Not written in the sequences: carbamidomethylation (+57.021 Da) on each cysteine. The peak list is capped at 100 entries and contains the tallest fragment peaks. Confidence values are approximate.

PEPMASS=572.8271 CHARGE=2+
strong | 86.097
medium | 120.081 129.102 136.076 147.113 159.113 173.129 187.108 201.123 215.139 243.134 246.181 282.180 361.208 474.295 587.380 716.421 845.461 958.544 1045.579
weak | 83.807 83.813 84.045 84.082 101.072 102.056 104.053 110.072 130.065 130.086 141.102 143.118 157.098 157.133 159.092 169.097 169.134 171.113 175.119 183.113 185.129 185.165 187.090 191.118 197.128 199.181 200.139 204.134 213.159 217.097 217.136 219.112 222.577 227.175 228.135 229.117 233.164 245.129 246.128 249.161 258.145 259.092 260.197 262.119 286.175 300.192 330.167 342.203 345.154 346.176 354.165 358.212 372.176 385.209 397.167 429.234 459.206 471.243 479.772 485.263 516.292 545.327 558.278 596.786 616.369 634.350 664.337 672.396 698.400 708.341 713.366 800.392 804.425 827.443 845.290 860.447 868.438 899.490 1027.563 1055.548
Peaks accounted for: 84.045 Imm-E-H2O; 84.082 Imm-K-NH3; 86.097 Imm-L/I; 102.056 Imm-E; 129.102 y1-H2O; 130.086 y1-NH3; 147.113 y1; 159.113 a2; 169.097 b2-H2O; 173.129 int SL-CO; 183.113 int SL-H2O; 187.108 b2; 199.181 int LL-CO; 201.123 int SL; 215.139 int LE-CO; 227.175 int LL; 229.117 int LD; 243.134 int LE; 246.181 y2; 259.092 int EE; 282.180 b3-H2O; 300.192 b3; 330.167 int SLE; 342.203 int LLD; 354.165 int LEE-H2O; 361.208 y3; 372.176 int LEE; 429.234 b4; 459.206 int SLEE; 471.243 int ELLD; 474.295 y4; 479.772 y8++; 485.263 int LEEL; 558.278 b5; 587.380 y5; 716.421 y6; 845.461 y7; 958.544 y8; 1027.563 y9-H2O; 1045.579 y9
Putative IDs:
1. VSLEELLDVK (prob. 99%)
Modifications: none; Precursor error: +0.8 ppm; Matched intensity: 70%; Backbone bonds with an ion: 9 of 9; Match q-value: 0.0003; Source protein: Protein odr-4 homolog (PSYICH_LOCUS6390, A0A9P0CM15); Protein's organism: Psylliodes chrysocephalus

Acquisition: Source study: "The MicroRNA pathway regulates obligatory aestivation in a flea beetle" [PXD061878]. The origin of the sample is Psylliodes chrysocephalus. Recorded for this sample: material: whole body, adult females (pool of 4). Protein digestion was performed with trypsin. Instrument: Q Exactive (fragmentation by HCD).